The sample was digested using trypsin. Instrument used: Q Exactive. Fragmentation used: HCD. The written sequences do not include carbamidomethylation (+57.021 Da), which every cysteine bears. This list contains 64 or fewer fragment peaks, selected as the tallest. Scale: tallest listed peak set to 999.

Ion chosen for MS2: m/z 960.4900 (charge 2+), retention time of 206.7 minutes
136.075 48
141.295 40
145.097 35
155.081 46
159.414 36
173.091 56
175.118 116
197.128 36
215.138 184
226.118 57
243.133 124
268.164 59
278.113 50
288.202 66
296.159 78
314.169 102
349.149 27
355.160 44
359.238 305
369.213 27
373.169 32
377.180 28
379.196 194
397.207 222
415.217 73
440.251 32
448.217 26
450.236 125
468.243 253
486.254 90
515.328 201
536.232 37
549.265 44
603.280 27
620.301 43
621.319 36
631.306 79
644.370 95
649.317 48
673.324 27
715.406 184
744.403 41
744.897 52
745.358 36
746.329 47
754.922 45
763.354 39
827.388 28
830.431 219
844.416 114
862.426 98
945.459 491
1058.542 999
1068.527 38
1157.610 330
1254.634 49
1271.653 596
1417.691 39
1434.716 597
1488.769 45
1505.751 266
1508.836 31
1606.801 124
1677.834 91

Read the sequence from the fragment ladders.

For precursor m/z 960.4900 and charge 2+: neutral mass 1918.965 Da.

Take water plus a proton (19.018) as the start and read the y series from the C-terminus:
y1 175.118: +156.100 = R
y2 288.202: +113.084 = L/I
y3 359.238: +71.036 = A
y 515.328: +156.090 = a gap that may be R, or G + V (this step gives no order)
y 644.370: +129.042 = E
y 715.406: +71.036 = A
y 830.431: +115.025 = D
y 945.459: +115.028 = D
y 1058.542: +113.083 = L/I
y 1157.610: +99.068 = V
y 1271.653: +114.043 = N
y 1434.716: +163.063 = Y
y 1505.751: +71.035 = A
y 1606.801: +101.050 = T
y 1677.834: +71.033 = A
From the final y ion to the full peptide (MH+): 242.14 = a gap that may be E + L/I, or K + N (this step gives no order)

The b series is read from the N-terminus and starts from a proton (1.007):
b2 243.133: +242.126 = a gap that may be E + L/I, or K + N (this step gives no order)
b3 314.169: +71.036 = A
b4 415.217: +101.048 = T
b5 486.254: +71.037 = A
b6 649.317: +163.063 = Y
b7 763.354: +114.037 = N
b8 862.426: +99.072 = V

Reading, N- to C-terminus: <242.126>ATAYNVLDDAE<156.090>ALR (unresolved stretches are given as masses). L stands for leucine or isoleucine, which have the same mass.

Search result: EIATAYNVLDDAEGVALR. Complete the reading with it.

The gap of 242.126 is EI, calculated 242.127.
The gap of 156.090 is GV, calculated 156.090.
Its calculated mass is 1918.964 Da, and the precursor gives 1918.965.

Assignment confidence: very strong
Matched peaks:
y(1) 175.118
y(2) 288.202
y(3) 359.238
y(5) 515.328
y(6) 644.370
y(7) 715.406
y(8) 830.431
y(9) 945.459
y(10) 1058.542
y(11) 1157.610
y(12) 1271.653
y(13) 1434.716
y(14) 1505.751
y(15) 1606.801
y(16) 1677.834
b(2) 243.133
b(3) 314.169
b(4) 415.217
b(5) 486.254
b(6) 649.317
b(7) 763.354
b(8) 862.426
y(12)-NH3 1254.634
y(13)-NH3 1417.691
b(3)-H2O 296.159
b(4)-H2O 397.207
b(5)-H2O 468.243
b(6)-H2O 631.306
b(7)-NH3 746.329
b(8)-H2O 844.416
a(2) 215.138
a(6) 621.319
internal AT-CO 145.097
internal AT-H2O 155.081
internal AT 173.091
internal YN 278.113
internal AYN 349.149
internal YNV 377.180
internal AYNV 448.217
imm Y 136.075